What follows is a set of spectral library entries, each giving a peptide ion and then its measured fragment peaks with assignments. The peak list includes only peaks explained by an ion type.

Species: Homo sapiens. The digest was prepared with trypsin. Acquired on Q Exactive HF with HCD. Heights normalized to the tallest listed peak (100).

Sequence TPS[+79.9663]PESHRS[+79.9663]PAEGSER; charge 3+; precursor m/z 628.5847
110.0716 1 Imm-H
171.1130 7 a2
175.1193 6 y1
181.0974 1 b2-H2O
199.1081 22 b2
265.0587 1 int PS[+79.9663]
268.1295 7 b3-H3PO4
366.1065 4 b3
373.1777 8 y7++
448.2156 8 y4
486.7009 1 b8++
506.8831 10 y13+++
521.2120 14 b9-H3PO4++
534.7291 3 y9++
554.2681 1 y10-H3PO4++
562.5495 9 y14+++
577.2587 6 y5
592.2019 1 b5
594.9007 14 y15+++
595.9240 100 p-H3PO4+++
597.7850 7 y11-H3PO4++
605.2554 1 b11-H3PO4++
622.5793 10 p-H2O+++
646.7731 10 y11++
648.2958 2 y6
662.3045 1 y12-H3PO4++
710.8331 16 y13-H3PO4++
711.2977 1 y12++
745.3473 28 y7
750.8151 5 y13-H2O++
759.8206 26 y13++
794.3323 15 y14-H3PO4++
843.3188 4 y14++
912.3466 1 y8
Posterior probability: 99%

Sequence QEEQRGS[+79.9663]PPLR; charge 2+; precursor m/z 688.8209
175.1193 6 y1
385.2563 1 y3
464.2979 1 y4-H2O
465.2820 1 y4-NH3
482.3092 62 y4
495.7488 3 y8++
511.2808 2 y9-H3PO4++
560.2701 3 y9++
608.3514 2 y6-H3PO4
639.8320 100 p-H3PO4++
679.8151 42 p-H2O++
680.3073 97 p-NH3++
706.3278 2 y6
797.3550 32 b7-H3PO4
878.3052 1 b7-NH3
895.3300 2 b7
Posterior probability: 99%